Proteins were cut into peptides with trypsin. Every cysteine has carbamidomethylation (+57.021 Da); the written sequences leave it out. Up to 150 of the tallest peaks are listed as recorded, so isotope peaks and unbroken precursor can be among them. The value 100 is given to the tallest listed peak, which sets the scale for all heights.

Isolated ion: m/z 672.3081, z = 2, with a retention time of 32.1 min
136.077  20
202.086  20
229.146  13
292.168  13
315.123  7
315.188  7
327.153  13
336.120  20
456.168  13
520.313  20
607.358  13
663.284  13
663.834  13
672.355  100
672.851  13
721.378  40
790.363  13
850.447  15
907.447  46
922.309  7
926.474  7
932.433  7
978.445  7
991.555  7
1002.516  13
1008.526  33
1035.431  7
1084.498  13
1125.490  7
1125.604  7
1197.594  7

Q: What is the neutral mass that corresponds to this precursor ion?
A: First m/z − 1.00728, then × 2: 1342.602 Da.

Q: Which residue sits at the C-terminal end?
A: Lysine (K)

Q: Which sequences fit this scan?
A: DGYTGENSPLYK, 99%

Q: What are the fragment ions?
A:
136.077 Imm-Y
202.086 internal NS
292.168 y2-18
336.120 b3
520.313 y4
607.358 y5
663.284 prec-18^2+
721.378 y6
850.447 y7
907.447 y8
1008.526 y9

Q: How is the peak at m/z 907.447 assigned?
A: Assignment for m/z 907.447: y8, i.e. the last 8 residues (GENSPLYK), charge 1+.

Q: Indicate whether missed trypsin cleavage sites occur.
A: Missed sites: 0.

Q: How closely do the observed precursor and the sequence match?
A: The calculated value is m/z 672.3093, and the resulting error is -1.8 ppm.